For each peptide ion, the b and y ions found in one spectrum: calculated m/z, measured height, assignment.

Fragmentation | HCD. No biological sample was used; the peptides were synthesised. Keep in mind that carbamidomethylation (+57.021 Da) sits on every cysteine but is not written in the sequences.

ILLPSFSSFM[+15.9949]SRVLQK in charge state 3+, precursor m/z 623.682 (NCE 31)
147.113[54] <y1>
227.175[656] <b2>
275.171[38] <y2>
340.259[59] <b3>
388.255[14] <y3>
599.816[40] <y10^2+>
643.425[9] <y5>
673.350[125] <y11^2+>
716.866[236] <y12^2+>
730.457[34] <y6>
765.393[999] <y13^2+>
821.935[267] <y14^2+>
878.477[57] <y15^2+>
1024.561[18] <y8>
1111.593[17] <y9>
1198.625[41] <y10>

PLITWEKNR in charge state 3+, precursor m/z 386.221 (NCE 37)
175.119[458] <y1>
209.132[10] <y3^2+>
211.144[457] <b2>
289.162[343] <y2>
324.228[95] <b3>
366.693[152] <y5^2+>
417.257[711] <y3>
425.276[43] <b4>
473.759[21] <y7^2+>
546.299[999] <y4>
732.379[608] <y5>
833.426[856] <y6>
946.510[67] <y7>

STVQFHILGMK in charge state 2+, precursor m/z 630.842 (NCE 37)
147.113[745] <y1>
189.087[765] <b2>
278.153[249] <y2>
335.175[646] <y3>
349.705[125] <y6^2+>
416.214[148] <b4>
448.259[999] <y4>
536.802[146] <y9^2+>
561.343[616] <y5>
563.282[95] <b5>
698.402[692] <y6>
700.341[304] <b6>
813.425[222] <b7>
845.470[837] <y7>
926.509[138] <b8>
973.529[426] <y8>
983.531[122] <b9>
1072.597[288] <y9>

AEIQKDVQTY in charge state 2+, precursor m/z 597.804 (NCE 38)
182.081[935] <y1>
201.087[999] <b2>
283.129[560] <y2>
314.171[152] <b3>
442.230[94] <b4>
570.325[45] <b5>
685.352[419] <b6>
753.378[120] <y6>
784.420[227] <b7>
881.436[44] <y7>
912.479[67] <b8>
994.520[43] <y8>

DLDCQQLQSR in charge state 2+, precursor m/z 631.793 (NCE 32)
175.119[192] <y1>
229.118[533] <b2>
262.151[619] <y2>
344.145[300] <b3>
380.209[14] <y6^2+>
390.210[694] <y3>
460.224[114] <y7^2+>
503.294[790] <y4>
504.176[86] <b4>
517.738[19] <y8^2+>
631.352[974] <y5>
632.234[55] <b5>
759.411[715] <y6>
760.293[42] <b6>
873.377[36] <b7>
919.441[684] <y7>
1034.468[999] <y8>

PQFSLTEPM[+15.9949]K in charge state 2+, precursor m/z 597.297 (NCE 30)
147.113[174] <y1>
226.119[999] <b2>
294.148[52] <y2>
373.187[230] <b3>
391.201[648] <y3>
460.219[68] <b4>
520.244[52] <y4>
573.303[45] <b5>
621.291[158] <y5>
674.351[43] <b6>
734.375[93] <y6>
803.393[109] <b7>
821.407[225] <y7>
968.476[538] <y8>
1096.534[124] <y9>